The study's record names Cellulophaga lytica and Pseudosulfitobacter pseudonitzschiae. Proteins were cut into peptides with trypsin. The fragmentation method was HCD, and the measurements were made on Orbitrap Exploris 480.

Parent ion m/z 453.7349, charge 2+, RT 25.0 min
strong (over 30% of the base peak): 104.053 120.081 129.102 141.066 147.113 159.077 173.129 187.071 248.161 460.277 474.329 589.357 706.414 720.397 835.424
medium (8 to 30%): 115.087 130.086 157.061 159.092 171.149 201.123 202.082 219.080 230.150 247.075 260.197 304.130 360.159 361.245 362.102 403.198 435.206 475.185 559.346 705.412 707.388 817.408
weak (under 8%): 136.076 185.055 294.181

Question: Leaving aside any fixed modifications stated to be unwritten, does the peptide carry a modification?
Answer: None.

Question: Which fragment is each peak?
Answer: 104.053 imm. M, 129.102 y1-H2O, 130.086 y1-NH3, 147.113 y1, 159.077 a2, 187.071 b2, 219.080 int DM-CO, 230.150 y2-H2O, 247.075 int DM, 248.161 y2, 360.159 int MDL, 361.245 y3, 362.102 int DMD, 474.329 y4, 475.185 int DMDL, 589.357 y5, 720.397 y6, 817.408 y7-H2O, 835.424 y7

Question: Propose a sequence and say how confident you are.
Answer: ADMDLLTK
Match probability: 0.99

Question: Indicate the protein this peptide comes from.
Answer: DUF2853 domain-containing protein (Celly_2687, F0RAE1, Cellulophaga lytica), residues 23 to 30.

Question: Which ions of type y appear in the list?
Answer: y1, y2, y3, y4, y5, y6 and y7.